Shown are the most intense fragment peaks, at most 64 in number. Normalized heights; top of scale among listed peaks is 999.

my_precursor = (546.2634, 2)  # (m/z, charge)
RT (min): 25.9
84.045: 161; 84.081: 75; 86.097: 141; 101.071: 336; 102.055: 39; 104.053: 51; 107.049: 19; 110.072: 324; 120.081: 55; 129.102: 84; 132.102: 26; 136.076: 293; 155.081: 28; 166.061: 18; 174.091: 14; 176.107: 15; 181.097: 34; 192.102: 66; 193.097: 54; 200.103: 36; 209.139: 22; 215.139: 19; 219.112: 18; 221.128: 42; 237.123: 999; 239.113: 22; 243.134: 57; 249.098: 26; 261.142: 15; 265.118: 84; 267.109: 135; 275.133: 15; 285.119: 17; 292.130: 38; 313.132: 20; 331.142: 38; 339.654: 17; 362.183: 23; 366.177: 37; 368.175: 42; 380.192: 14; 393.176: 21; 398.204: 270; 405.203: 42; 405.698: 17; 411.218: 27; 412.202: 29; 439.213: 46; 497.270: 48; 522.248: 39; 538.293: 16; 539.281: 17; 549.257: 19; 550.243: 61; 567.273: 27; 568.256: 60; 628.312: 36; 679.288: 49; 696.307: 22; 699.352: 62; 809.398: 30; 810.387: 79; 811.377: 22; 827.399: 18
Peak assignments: 132.10 y1, 261.14 y2, 398.20 y3, 497.27 y4, 628.31 y5, 699.35 y6, 827.40 y7, 265.12 b2, 393.18 b3, 243.13 y2-H2O, 380.19 y3-H2O, 809.40 y7-H2O, 810.39 y7-NH3, 405.20 y7-H2O++, 405.70 y7-NH3++, 237.12 a2, 200.10 internal QA, 239.11 internal HE-CO, 249.10 internal HE-H2O, 267.11 internal HE, 292.13 internal YQ, 331.14 internal QAM, 366.18 internal VHE, 368.18 internal MVH, 439.21 internal AMVH, 84.05 Imm-E-H2O, 86.10 Imm-L/I, 101.07 Imm-Q, 102.06 Imm-E, 104.05 Imm-M, 110.07 Imm-H, 136.08 Imm-Y
Best hit: TYQAMVHEL
Certainty: almost certain, 99%
PTMs: none | Calculated monoisotopic mass: 1090.5117 Da | Share of listed intensity explained: 77% | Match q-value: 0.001 | Source protein: Vacuolar protein sorting-associated protein 45 (VPS45, Q9NRW7) | Residues: 231-239 | Order taken from the database: T1-Y2

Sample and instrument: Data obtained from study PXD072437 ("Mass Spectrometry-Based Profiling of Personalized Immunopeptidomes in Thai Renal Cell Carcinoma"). The sample was sourced from Homo sapiens. Sample conditions: material: kidney tumour tissue; clinical group: renal cell carcinoma; extract: HLA class I immunopeptides (W6/32 immunoprecipitation); fraction: 3. These are peptides measured without any protease digest. The mass spectrometer was Q Exactive HF.